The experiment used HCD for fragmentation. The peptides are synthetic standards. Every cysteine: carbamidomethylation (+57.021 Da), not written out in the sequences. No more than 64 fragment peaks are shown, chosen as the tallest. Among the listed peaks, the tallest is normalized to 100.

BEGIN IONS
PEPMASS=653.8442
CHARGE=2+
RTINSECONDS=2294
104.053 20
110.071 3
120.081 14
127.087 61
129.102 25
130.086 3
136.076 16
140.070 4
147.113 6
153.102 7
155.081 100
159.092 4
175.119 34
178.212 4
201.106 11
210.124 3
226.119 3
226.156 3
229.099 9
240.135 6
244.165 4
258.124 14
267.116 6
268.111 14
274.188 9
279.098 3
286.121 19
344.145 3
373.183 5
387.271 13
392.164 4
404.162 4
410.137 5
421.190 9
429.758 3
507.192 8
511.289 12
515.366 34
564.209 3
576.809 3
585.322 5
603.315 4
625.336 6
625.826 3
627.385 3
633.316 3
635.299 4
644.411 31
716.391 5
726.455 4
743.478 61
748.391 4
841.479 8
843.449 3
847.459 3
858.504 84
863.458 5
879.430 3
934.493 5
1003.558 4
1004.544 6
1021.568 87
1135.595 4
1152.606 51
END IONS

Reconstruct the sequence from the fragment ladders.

With m/z 653.8442 and charge 2+, the precursor has a neutral mass of 1305.674 Da.

From a start of water plus a proton (19.018), the y ions read from the C-terminal end:
y1 175.119: +156.101 = R
y2 274.188: +99.069 = V
y3 387.271: +113.083 = L/I
y4 515.366: +128.095 = K
y5 644.411: +129.045 = E
y6 743.478: +99.067 = V
y7 858.504: +115.026 = D
y8 1021.568: +163.064 = Y
y9 1152.606: +131.038 = M
MH+ exceeds the last y ion by 154.08, corresponding to a gap that may be G + P (this step gives no order)

Take a proton (1.007) as the start and read the b series from the N-terminus:
b2 155.081: +154.074 = a gap that may be G + P (this step gives no order)
b3 286.121: +131.040 = M
b5 564.209: +278.088 = a gap that may be D + Y, or M + M(+15.99) (this step gives no order)

That gives (154.074 Da)MYDVEKLVR; these steps do not settle the rest. I and L are not distinguished.

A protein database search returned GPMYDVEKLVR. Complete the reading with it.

154.074 Da is GP, whose residues add up to 154.074.
Peptide mass: 1305.675 Da (calculated).

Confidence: 99%
Marked peaks: immonium M = 104.053, a2 = 127.087, immonium Y = 136.076, b2 = 155.081, y1 = 175.119, int(PM-CO) = 201.106, int(PM) = 229.099, a3 = 258.124, b3-H2O = 268.111, y2 = 274.188, int(YD) = 279.098, b3 = 286.121, int(DVE) = 344.145, y3 = 387.271, int(PMY) = 392.164, int(MYD) = 410.137, y7(2+) = 429.758, int(PMYD) = 507.192, y8(2+) = 511.289, y4 = 515.366, b5 = 564.209, y9(2+) = 576.809, y10(2+) = 625.336, y5-NH3 = 627.385, y5 = 644.411, y6-NH3 = 726.455, y6 = 743.478, y7-NH3 = 841.479, y7 = 858.504, y8-H2O = 1003.558, y8-NH3 = 1004.544, y8 = 1021.568, y9 = 1152.606